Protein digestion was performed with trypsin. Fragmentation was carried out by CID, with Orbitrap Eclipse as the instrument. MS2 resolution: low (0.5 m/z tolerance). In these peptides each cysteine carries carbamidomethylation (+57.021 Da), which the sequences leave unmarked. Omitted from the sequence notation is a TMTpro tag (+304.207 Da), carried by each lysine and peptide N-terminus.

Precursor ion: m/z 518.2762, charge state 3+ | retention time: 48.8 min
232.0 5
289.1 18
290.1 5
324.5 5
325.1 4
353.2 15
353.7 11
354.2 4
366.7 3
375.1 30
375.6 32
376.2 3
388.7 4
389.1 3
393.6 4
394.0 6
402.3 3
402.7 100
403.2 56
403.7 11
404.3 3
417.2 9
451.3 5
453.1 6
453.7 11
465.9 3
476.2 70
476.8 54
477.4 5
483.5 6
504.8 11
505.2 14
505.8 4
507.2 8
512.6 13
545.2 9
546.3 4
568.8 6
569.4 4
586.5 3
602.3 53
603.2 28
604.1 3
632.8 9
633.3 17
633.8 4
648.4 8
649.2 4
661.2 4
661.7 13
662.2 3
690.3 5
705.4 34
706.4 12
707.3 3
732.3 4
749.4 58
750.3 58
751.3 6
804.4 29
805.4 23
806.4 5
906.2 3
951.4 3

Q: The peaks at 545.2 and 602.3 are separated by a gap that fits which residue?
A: The interval measures 57.1 and matches glycine (G), residue mass 57.0.

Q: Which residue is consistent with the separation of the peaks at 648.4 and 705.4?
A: Spacing 57.0 -> glycine (G), residue mass 57.0.

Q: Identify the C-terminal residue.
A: Arginine, symbol R.

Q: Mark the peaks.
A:
y2 +GR: 232.0
y3 +G: 289.1
y4 +Q: 417.2
y5 +Q: 545.2
y6 +G: 602.3
y7 +F: 749.4
y7++: 375.6
y9++ +GV: 453.7
b5: 648.4
b6 +G: 705.4
b6++: 353.2
b7 +V: 804.4
b7++: 402.7
b8 +F: 951.4
b8++: 476.2
b9++ +G: 505.2
b10++ +Q: 568.8
b11++ +Q: 633.3
b12++ +G: 661.7
y7-NH3: 732.3
prec-H2O+++: 512.6
y5 isotope: 546.3
y6 isotope: 603.2
b6 isotope: 706.4

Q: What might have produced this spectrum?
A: SGAGAGVFGQQGGR, secure, 99%

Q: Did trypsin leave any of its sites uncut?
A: None present.

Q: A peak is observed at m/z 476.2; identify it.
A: m/z 476.2 is labelled b8++, which refers to the first 8 residues (SGAGAGVF), charge 2+.

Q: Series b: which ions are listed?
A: b5, b6, b7, b8, b9, b10, b11 and b12.

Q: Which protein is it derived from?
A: histidine kinase (KY5_5722c, A0A291QG21), residues 843 to 856.